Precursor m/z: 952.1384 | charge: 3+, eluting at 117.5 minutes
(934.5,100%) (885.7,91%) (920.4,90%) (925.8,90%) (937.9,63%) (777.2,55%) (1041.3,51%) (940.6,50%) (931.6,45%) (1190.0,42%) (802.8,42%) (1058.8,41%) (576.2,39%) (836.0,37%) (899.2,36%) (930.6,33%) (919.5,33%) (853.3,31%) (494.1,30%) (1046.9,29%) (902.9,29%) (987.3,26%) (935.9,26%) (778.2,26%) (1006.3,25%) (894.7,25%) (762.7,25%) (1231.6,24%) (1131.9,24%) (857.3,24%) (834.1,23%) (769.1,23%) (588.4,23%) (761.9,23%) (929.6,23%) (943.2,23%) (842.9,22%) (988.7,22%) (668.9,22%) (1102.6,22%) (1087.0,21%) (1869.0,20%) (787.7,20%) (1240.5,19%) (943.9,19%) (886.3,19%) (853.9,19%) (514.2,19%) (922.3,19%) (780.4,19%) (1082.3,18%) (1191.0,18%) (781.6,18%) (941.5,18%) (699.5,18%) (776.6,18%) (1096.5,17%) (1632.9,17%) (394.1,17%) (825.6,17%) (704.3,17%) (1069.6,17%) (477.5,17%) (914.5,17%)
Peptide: (tmt)-GNLLEAM(ox)C(cam)C(cam)DGGC(cam)IAGPGSIVTK(tmt), probability 0.90
Mods: a TMT 6/10/11-plex tag on the N-terminus, oxidation on M7, carbamidomethylation on C8, carbamidomethylation on C9, carbamidomethylation on C13 and a TMT 6/10/11-plex tag on K23 | Molecular formula: C112[13C]8H202N30[15N]2O39S4 | Calculated mass: 2853.3899 Da | Precursor mass error: +1.2 ppm | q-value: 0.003 | Precursor neutral mass: 2853.393 Da
Peak identities:
514.2 → b3
576.2 → y3
762.7 → b12²⁺
776.6 → y5
899.2 → b14²⁺
930.6 → y7
934.5 → b15²⁺
940.6 → y16²⁺
987.3 → y8
1058.8 → y9
1190.0 → b21²⁺
1240.5 → b22²⁺

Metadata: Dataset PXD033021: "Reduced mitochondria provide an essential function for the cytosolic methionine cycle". The sample was sourced from Paratrimastix pyriformis. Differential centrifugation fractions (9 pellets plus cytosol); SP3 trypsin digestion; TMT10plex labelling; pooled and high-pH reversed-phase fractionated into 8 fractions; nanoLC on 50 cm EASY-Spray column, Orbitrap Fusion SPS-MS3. Conditions of this sample: material: cells; tmt channels: differential centrifugation subcellular fractions (LOPIT). Digest: trypsin. Acquisition: CID on Orbitrap Fusion. Low-resolution MS/MS; allow 0.5 m/z on fragment masses.